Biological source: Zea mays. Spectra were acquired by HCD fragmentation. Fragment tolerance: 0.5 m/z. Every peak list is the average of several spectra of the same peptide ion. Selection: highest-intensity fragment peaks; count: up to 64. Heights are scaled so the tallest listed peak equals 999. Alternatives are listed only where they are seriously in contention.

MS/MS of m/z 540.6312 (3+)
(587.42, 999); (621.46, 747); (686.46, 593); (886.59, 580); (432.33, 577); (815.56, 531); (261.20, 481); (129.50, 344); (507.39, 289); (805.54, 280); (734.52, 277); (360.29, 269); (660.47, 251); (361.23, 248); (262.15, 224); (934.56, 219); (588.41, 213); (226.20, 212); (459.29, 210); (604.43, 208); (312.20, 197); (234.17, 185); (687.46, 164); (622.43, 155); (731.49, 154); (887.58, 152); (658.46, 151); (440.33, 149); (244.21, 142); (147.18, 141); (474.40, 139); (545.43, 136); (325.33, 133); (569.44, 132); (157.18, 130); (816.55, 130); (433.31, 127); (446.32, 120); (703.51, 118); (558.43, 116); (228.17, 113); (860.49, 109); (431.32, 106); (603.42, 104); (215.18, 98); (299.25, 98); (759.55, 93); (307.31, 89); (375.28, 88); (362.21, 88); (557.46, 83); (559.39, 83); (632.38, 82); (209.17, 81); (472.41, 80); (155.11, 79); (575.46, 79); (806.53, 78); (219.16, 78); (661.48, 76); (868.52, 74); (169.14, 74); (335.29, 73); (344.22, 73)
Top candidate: KPVDFVEAINFVNK, probability 0.99
Mods: none
Calculated monoisotopic mass: 1618.8719 Da
Explained intensity: 62%
Backbone bonds with an ion: 12 of 13
Stretches of unproven order: K1-P2
Annotated peaks: y1 147.18, b2-NH3 209.17, b2 226.20, y2-NH3 244.21, y2 261.20, b3-H2O 307.31, b3 325.33, y3 360.29, b4 440.33, y4 507.39, b10++ 557.46, b5-H2O 569.44, b5 587.42, b5 iso1 588.41, y5-H2O 603.42, y5-NH3 604.43, y5 621.46, y5 iso1 622.43, a6 658.46, b6 686.46, b6 iso1 687.46, y6 734.52, y7 805.54, y7 iso1 806.53, b7 815.56, b7 iso1 816.55, b8-H2O 868.52, b8 886.59, b8 iso1 887.58, y8 934.56